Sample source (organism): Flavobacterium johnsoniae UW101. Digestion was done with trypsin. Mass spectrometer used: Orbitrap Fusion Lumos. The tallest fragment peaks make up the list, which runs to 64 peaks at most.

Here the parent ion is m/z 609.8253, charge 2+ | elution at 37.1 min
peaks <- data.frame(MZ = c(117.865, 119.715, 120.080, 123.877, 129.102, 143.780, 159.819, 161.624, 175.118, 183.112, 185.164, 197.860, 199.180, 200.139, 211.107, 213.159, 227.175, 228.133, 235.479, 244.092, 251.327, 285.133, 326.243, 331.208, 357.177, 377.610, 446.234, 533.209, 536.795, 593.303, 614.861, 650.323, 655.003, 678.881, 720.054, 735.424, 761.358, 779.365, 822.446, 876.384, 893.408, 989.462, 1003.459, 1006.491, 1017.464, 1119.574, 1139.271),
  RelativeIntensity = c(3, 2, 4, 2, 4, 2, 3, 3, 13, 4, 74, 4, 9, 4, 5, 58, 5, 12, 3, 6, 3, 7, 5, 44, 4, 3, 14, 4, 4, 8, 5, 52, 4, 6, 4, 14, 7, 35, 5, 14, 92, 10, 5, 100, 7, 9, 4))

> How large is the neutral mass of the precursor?
Mass (neutral) 1217.636 Da, computed as (m/z − 1.00728) × 2.

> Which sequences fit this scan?
1. VLLNEGFN(+0.98)GVR: very high

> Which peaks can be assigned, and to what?
y1+ = 175.118 | y3+ = 331.208 | y4+ = 446.234 | y5+ = 593.303 | y6+ = 650.323 | y7+ = 779.365 | y8+ = 893.408 | y9+ = 1006.491 | y10+ = 1119.574 | b2+ = 213.159 | b3+ = 326.243 | y7-H2O+ = 761.358 | y8-NH3+ = 876.384 | y9-NH3+ = 989.462 | a2+ = 185.164 | int. LL-CO = 199.180 | int. LN-CO = 200.139 | int. LL = 227.175 | int. LN = 228.133 | int. NE = 244.092 | int. LNE = 357.177 | imm F = 120.080

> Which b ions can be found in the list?
b2 and b3.

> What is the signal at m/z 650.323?
At m/z 650.323: y6+, corresponding to the last 6 residues (GFNGVR), charge 1+.

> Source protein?
Anaerobic ribonucleoside-triphosphate reductase (Fjoh_4058, A5FCK4), residues 182 to 192.

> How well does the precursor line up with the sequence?
A theoretical m/z of 609.8275 puts the error at -3.6 ppm.